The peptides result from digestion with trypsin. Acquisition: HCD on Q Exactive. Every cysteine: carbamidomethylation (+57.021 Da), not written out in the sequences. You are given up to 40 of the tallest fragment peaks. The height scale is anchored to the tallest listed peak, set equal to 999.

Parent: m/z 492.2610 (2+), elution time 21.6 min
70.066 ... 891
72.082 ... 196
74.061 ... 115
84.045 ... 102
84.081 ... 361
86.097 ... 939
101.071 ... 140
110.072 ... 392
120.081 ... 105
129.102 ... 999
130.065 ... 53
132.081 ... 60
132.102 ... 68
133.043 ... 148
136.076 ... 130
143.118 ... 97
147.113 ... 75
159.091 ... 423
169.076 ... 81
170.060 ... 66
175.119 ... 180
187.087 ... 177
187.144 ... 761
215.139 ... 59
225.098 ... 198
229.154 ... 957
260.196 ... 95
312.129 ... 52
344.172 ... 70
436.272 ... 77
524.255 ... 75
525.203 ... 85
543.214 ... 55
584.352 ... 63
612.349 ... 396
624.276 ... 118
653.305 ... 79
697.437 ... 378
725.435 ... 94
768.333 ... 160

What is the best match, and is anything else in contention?
SHSSGSVLPL
Estimated confidence: near certain

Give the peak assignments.
y_1 132.102
y_2 229.154
b_2 225.098
b_3 312.129
b_6 543.214
b_6-H2O 525.203
b_7-H2O 624.276
Imm-P 70.066
Imm-V 72.082
Imm-L/I 86.097
Imm-H 110.072

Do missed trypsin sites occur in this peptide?
Missed sites: 0.

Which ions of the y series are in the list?
y1 and y2.

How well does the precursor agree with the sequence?
From the calculated m/z, 492.2615, an error of -0.9 ppm follows.